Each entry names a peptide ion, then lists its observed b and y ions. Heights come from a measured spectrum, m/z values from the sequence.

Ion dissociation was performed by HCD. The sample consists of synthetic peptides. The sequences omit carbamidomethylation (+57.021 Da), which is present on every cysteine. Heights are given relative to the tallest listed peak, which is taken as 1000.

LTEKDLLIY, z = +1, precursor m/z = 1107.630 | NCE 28
BEGIN PEAKS
- 215.139 : 19 b2+
- 295.165 : 8 y2+
- 344.182 : 29 b3+
- 472.277 : 76 b4+
- 587.304 : 333 b5+
- 700.388 : 615 b6+
- 764.455 : 53 y6+
- 813.472 : 1000 b7+
- 893.498 : 25 y7+
- 926.556 : 823 b8+
- 994.546 : 6 y8+
END PEAKS

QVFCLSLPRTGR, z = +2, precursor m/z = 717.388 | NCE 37
BEGIN PEAKS
- 175.119 : 1000 y1+
- 228.134 : 712 b2+
- 375.203 : 114 b3+
- 586.342 : 138 y5+
- 603.824 : 286 y10++
- 653.358 : 99 y11++
- 786.458 : 116 y7+
- 1059.573 : 88 y9+
- 1206.641 : 120 y10+
END PEAKS

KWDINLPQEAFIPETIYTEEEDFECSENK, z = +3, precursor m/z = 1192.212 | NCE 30
BEGIN PEAKS
- 147.113 : 138 y1+
- 261.156 : 308 y2+
- 477.230 : 218 y4+
- 543.293 : 143 b4+
- 562.790 : 255 b9++
- 598.309 : 379 b10++
- 637.261 : 490 y5+
- 657.336 : 133 b5+
- 671.843 : 289 b11++
- 766.304 : 329 y6+
- 770.420 : 909 b6+
- 913.372 : 267 y7+
- 1028.399 : 441 y8+
- 1060.436 : 309 y17++
- 1124.573 : 163 b9+
- 1157.442 : 202 y9+
- 1195.611 : 428 b10+
- 1286.484 : 350 y10+
- 1342.679 : 678 b11+
- 1415.527 : 278 y11+
- 1455.763 : 1000 b12+
- 1516.574 : 531 y12+
- 1679.638 : 479 y13+
END PEAKS

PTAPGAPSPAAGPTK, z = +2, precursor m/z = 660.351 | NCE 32
BEGIN PEAKS
- 147.113 : 97 y1+
- 199.108 : 276 b2+
- 270.145 : 291 b3+
- 345.213 : 55 y3+
- 402.235 : 131 y4+
- 413.227 : 73 y9++
- 424.219 : 32 b5+
- 473.272 : 100 y5+
- 495.256 : 120 b6+
- 525.783 : 633 y12++
- 561.301 : 196 y13++
- 641.362 : 236 y7+
- 728.394 : 42 y8+
- 825.446 : 1000 y9+
- 896.484 : 109 y10+
- 953.505 : 268 y11+
- 1050.558 : 986 y12+
- 1121.595 : 125 y13+
- 1222.643 : 62 y14+
END PEAKS

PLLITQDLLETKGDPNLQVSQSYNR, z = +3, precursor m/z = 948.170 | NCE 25
BEGIN PEAKS
- 175.119 : 39 y1+
- 211.144 : 788 b2+
- 289.162 : 33 y2+
- 324.228 : 1000 b3+
- 437.312 : 336 b4+
- 452.225 : 36 y3+
- 491.241 : 14 y8++
- 538.360 : 121 b5+
- 539.257 : 93 y4+
- 547.783 : 13 y9++
- 653.331 : 313 y11++
- 666.419 : 91 b6+
- 667.316 : 53 y5+
- 711.914 : 8 b13++
- 739.355 : 14 y13++
- 754.348 : 272 y6+
- 769.427 : 216 b14++
- 781.445 : 107 b7+
- 803.403 : 62 y14++
- 853.416 : 226 y7+
- 853.926 : 164 y15++
- 874.975 : 48 b16++
- 894.529 : 63 b8+
- 918.448 : 187 y16++
- 931.517 : 57 b17++
- 974.990 : 170 y17++
- 981.475 : 178 y8+
- 995.546 : 55 b18++
- 1007.614 : 59 b9+
- 1031.532 : 143 y18++
- 1045.081 : 30 b19++
- 1089.045 : 189 y19++
- 1094.559 : 59 y9+
- 1136.656 : 63 b10+
- 1153.075 : 183 y20++
- 1203.598 : 647 y21++
- 1208.602 : 19 y10+
- 1237.704 : 22 b11+
- 1260.141 : 340 y22++
- 1305.655 : 246 y11+
- 1316.682 : 372 y23++
- 1373.224 : 45 y24++
- 1420.682 : 16 y12+
- 1477.703 : 78 y13+
- 1537.847 : 73 b14+
- 1605.798 : 14 y14+
- 1706.846 : 13 y15+
- 1835.888 : 12 y16+
END PEAKS

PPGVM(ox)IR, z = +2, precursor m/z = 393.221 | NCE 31
BEGIN PEAKS
- 175.119 : 76 y1+
- 195.113 : 26 b2+
- 252.134 : 5 b3+
- 288.203 : 20 y2+
- 344.694 : 1000 y6++
- 351.203 : 11 b4+
- 435.238 : 40 y3+
- 498.238 : 12 b5+
- 534.307 : 51 y4+
- 591.328 : 355 y5+
- 611.322 : 5 b6+
- 688.381 : 666 y6+
END PEAKS

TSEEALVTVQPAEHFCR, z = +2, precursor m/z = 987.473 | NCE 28
BEGIN PEAKS
- 175.119 : 31 y1+
- 318.130 : 13 b3+
- 335.150 : 44 y2+
- 447.172 : 71 b4+
- 482.218 : 61 y3+
- 518.209 : 238 b5+
- 619.277 : 172 y4+
- 622.796 : 37 y10++
- 631.293 : 377 b6+
- 672.330 : 66 y11++
- 728.872 : 65 y12++
- 730.362 : 251 b7+
- 748.320 : 44 y5+
- 764.390 : 64 y13++
- 819.357 : 28 y6+
- 828.912 : 48 y14++
- 831.409 : 103 b8+
- 893.433 : 38 y15++
- 916.409 : 1000 y7+
- 930.478 : 54 b9+
- 936.949 : 10 y16++
- 1044.468 : 669 y8+
- 1058.536 : 61 b10+
- 1143.536 : 338 y9+
- 1244.584 : 994 y10+
- 1343.652 : 418 y11+
- 1456.737 : 115 y12+
- 1492.728 : 12 b14+
- 1527.774 : 35 y13+
END PEAKS

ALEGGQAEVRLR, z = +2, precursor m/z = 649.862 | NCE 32
BEGIN PEAKS
- 175.119 : 391 y1+
- 185.128 : 408 b2+
- 288.203 : 138 y2+
- 314.171 : 35 b3+
- 436.259 : 30 y7++
- 444.304 : 22 y3+
- 464.770 : 32 y8++
- 493.281 : 1000 y9++
- 543.373 : 251 y4+
- 556.273 : 24 b6+
- 557.802 : 419 y10++
- 614.344 : 180 y11++
- 627.310 : 32 b7+
- 672.415 : 62 y5+
- 743.452 : 145 y6+
- 756.352 : 56 b8+
- 871.511 : 29 y7+
- 928.532 : 68 y8+
- 985.554 : 181 y9+
- 1011.522 : 119 b10+
- 1114.596 : 120 y10+
- 1124.606 : 176 b11+
END PEAKS